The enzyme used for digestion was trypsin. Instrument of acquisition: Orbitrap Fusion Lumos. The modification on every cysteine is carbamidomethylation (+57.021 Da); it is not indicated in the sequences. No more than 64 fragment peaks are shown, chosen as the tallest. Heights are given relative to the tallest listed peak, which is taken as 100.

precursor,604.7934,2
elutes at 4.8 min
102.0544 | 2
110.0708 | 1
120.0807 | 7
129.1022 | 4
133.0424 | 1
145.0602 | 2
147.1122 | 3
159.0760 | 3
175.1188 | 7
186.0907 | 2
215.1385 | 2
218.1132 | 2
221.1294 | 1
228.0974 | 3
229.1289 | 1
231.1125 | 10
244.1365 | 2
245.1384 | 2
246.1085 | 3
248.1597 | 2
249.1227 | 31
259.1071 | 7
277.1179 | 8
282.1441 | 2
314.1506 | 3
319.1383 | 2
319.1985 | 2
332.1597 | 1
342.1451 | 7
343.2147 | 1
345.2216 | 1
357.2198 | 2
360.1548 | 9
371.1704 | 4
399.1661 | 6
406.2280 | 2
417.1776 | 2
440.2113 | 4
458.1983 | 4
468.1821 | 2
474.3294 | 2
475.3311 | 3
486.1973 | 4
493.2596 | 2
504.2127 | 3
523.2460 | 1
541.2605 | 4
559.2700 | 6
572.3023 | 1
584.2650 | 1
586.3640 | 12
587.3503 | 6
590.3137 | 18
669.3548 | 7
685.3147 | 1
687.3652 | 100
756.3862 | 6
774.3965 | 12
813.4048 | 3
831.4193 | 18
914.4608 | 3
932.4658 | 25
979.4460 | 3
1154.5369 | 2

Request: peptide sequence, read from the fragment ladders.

The neutral mass is 1207.572 Da for the 2+ precursor at m/z 604.7934.

From the C-terminus, the y series, with water plus one proton (19.018) as its origin:
y1 147.1122: +128.0944 = K
y2 248.1597: +101.0475 = T
y3 319.1985: +71.0388 = A
y4 406.2280: +87.0295 = S
y5 493.2596: +87.0316 = S
y6 590.3137: +97.0541 = P
y7 687.3652: +97.0515 = P
y8 774.3965: +87.0313 = S
y9 831.4193: +57.0228 = G
y10 932.4658: +101.0465 = T
From the last y ion to the whole peptide (MH+): 276.11 = a gap that could be E + F

Combined: [276.11 Da]TGSPPSSATK. These steps give only the mass of each gap.

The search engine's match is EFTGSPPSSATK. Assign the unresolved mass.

Gap 276.11 -> EF (276.111)
The peptide's calculated mass is 1207.572 Da.

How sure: confident, 99%
Fragment matches: 102.0544 a(1)+, 120.0807 imm(F), 129.1022 y(1)-H2O+, 145.0602 internal GS, 147.1122 y(1)+, 159.0760 internal TG, 228.0974 internal TGS-H2O, 246.1085 internal TGS, 248.1597 y(2)+, 249.1227 a(2)+, 259.1071 b(2)-H2O+, 277.1179 b(2)+, 282.1441 internal SPP, 319.1985 y(3)+, 360.1548 b(3)-H2O+, 406.2280 y(4)+, 417.1776 b(4)-H2O+, 440.2113 internal PPSSA, 493.2596 y(5)+, 504.2127 b(5)-H2O+, 541.2605 internal PPSSAT, 572.3023 y(6)-H2O+, 590.3137 y(6)+, 669.3548 y(7)-H2O+, 687.3652 y(7)+, 756.3862 y(8)-H2O+, 774.3965 y(8)+, 813.4048 y(9)-H2O+, 831.4193 y(9)+, 914.4608 y(10)-H2O+, 932.4658 y(10)+